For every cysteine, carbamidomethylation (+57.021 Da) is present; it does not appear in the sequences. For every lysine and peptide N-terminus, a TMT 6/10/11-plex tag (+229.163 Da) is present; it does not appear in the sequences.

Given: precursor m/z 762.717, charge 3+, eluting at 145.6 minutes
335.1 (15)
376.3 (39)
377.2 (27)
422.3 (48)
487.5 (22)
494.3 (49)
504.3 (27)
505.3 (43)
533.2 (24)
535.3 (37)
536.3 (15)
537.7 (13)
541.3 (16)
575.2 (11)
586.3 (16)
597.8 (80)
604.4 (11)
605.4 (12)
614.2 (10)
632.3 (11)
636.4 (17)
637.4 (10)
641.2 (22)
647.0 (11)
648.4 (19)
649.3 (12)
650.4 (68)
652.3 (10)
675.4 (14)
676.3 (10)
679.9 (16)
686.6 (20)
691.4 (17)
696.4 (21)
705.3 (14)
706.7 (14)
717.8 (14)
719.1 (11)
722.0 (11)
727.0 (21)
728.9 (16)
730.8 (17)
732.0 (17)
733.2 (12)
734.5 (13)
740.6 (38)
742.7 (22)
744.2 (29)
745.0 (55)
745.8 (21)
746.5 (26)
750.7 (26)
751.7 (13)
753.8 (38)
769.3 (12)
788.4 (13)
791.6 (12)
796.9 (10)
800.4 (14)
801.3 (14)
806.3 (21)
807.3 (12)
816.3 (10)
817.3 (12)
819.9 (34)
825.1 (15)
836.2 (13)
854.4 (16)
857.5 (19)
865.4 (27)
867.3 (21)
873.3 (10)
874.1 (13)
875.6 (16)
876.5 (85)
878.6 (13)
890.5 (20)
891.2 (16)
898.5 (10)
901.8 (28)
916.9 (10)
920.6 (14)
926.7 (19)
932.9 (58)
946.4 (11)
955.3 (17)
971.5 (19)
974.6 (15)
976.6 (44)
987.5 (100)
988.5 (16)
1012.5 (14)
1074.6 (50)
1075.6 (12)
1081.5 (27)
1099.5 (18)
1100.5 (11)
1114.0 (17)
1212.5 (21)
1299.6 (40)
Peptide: M(ox)LMEDFSLSPEIILSCR
Assignment confidence: uncertain
Close rivals: MLM(ox)EDFSLSPEIILSCR - outside chance
Too few site-determining ions to place the modification firmly.
From protein: Golgi apparatus protein 1 (GLG1, Q92896)
Protein positions: 429-445
Species: Homo sapiens
Ions assigned for the leading candidate: y8 987.5 | b13++ 876.5 | b8-H2O++ 597.8 | b9++ 650.4 | b14++ 932.9 | y9 1074.6 | y8++ 494.3 | y3 422.3 | b15++ 976.6 | b9 1299.6 | y4 535.3 | b12++ 819.9 | b5 865.4 | b7-H2O 1081.5 | b8 1212.5 | y7 890.5 | y5 648.4 | b7 1099.5 | y8 isotope 988.5 | y2 335.1 | y4 isotope 536.3 | b6 1012.5 | y9++ 537.7 | y9 isotope 1075.6 | b7 isotope 1100.5

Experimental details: The sample originates from Homo sapiens. Conditions of this sample: fraction: 18. The proteins were cleaved with trypsin. Spectra were recorded on Orbitrap Fusion Lumos using CID fragmentation. Expect fragment mass errors of up to 0.5 m/z.